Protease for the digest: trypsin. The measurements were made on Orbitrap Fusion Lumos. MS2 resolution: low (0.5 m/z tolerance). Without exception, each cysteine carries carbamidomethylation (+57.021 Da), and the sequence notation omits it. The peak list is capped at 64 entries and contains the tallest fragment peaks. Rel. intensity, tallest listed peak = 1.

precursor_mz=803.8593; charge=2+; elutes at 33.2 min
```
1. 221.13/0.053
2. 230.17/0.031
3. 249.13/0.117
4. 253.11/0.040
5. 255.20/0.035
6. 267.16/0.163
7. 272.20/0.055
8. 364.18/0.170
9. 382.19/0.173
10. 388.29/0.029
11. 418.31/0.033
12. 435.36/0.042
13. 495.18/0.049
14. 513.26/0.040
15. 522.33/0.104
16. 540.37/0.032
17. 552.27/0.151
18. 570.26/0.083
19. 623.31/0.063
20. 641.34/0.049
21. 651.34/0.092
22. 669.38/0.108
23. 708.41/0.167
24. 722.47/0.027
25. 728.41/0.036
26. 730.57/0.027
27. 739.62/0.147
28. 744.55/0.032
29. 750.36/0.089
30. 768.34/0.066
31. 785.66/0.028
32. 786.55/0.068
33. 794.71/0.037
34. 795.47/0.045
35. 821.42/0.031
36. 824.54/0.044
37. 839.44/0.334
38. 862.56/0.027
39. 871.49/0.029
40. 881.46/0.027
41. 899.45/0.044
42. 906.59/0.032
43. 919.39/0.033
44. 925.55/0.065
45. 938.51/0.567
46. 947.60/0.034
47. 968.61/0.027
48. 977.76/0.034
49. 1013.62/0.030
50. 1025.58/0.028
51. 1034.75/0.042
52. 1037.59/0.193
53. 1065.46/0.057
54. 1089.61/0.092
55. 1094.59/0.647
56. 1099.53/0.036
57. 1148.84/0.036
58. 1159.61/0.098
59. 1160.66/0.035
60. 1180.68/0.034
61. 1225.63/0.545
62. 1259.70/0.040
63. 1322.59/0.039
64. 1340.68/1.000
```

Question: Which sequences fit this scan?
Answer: EHDMGVVMWSYPR (99%)

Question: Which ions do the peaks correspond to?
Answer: 272.20 y2, 435.36 y3, 522.33 y4, 708.41 y5, 839.44 y6, 938.51 y7, 1037.59 y8, 1094.59 y9, 1225.63 y10, 1340.68 y11, 739.62 y12^2, 267.16 b2, 382.19 b3, 513.26 b4, 570.26 b5, 669.38 b6, 768.34 b7, 899.45 b8, 255.20 y2-17, 418.31 y3-17, 821.42 y6-18, 1322.59 y11-18, 249.13 b2-18, 364.18 b3-18, 495.18 b4-18, 552.27 b5-18, 651.34 b6-18, 750.36 b7-18, 881.46 b8-18, 641.34 a6, 871.49 a8

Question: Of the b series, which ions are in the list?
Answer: b2, b3, b4, b5, b6, b7 and b8.

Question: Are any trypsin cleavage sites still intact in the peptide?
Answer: The peptide contains none.